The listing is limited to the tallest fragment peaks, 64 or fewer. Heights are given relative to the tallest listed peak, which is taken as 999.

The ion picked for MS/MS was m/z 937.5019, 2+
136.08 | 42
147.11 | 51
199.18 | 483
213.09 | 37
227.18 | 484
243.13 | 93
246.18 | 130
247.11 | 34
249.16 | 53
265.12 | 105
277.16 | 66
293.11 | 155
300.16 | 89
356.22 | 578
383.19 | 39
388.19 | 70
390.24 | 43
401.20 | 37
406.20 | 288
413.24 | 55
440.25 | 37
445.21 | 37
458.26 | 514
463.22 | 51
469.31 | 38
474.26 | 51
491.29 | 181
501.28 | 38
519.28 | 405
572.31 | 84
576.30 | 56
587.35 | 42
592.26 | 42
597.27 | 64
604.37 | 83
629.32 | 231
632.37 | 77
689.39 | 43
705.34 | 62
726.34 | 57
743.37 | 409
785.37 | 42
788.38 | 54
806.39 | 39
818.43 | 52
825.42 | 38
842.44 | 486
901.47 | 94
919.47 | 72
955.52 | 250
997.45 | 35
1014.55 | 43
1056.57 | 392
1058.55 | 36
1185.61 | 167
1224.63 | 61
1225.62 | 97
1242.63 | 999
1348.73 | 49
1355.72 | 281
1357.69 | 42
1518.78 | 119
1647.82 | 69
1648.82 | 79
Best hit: LIEYLGETIVNGNPDVK (99%)
Formula: C84H136N20O28
Monoisotopic mass: 1872.9833 Da
Mass error: +3.2 ppm
Matched intensity: 89%
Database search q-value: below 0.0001
Taxon: Cellulophaga lytica
Precursor neutral mass: 1872.989 Da
Identified fragments: [(136.08, "Y immonium"), (147.11, "y1"), (199.18, "a2"), (213.09, "int. PD"), (227.18, "b2"), (243.13, "int. IE"), (246.18, "y2"), (249.16, "int. YL-28"), (265.12, "int. EY-28"), (277.16, "int. YL"), (293.11, "int. EY"), (300.16, "int. LGE"), (356.22, "b3"), (388.19, "int. IEY-18"), (401.20, "int. LGET"), (406.20, "int. IEY"), (440.25, "y4-18"), (458.26, "y4"), (463.22, "int. EYLG"), (491.29, "a4"), (501.28, "b4-18"), (519.28, "b4"), (604.37, "a5"), (629.32, "y6"), (632.37, "b5"), (689.39, "b6"), (726.34, "y7-17"), (743.37, "y7"), (818.43, "b7"), (825.42, "y8-17"), (842.44, "y8"), (901.47, "b8-18"), (919.47, "b8"), (955.52, "y9"), (1014.55, "b9-18"), (1056.57, "y10"), (1185.61, "y11"), (1224.63, "y12-18"), (1242.63, "y12"), (1355.72, "y13"), (1518.78, "y14"), (1647.82, "y15"), (1648.82, "y15 M+1")]

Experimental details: Species in the dataset: Cellulophaga lytica and Pseudosulfitobacter pseudonitzschiae. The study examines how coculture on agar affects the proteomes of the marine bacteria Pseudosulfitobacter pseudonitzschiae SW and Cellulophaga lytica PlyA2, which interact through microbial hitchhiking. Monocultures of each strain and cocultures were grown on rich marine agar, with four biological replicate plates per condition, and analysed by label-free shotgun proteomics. Sample conditions: material: cells from agar colonies; medium: RMAR agar (1.2% agar). Proteins were proteolysed with trypsin. The instrument in this experiment was Orbitrap Exploris 480; ions were fragmented by HCD.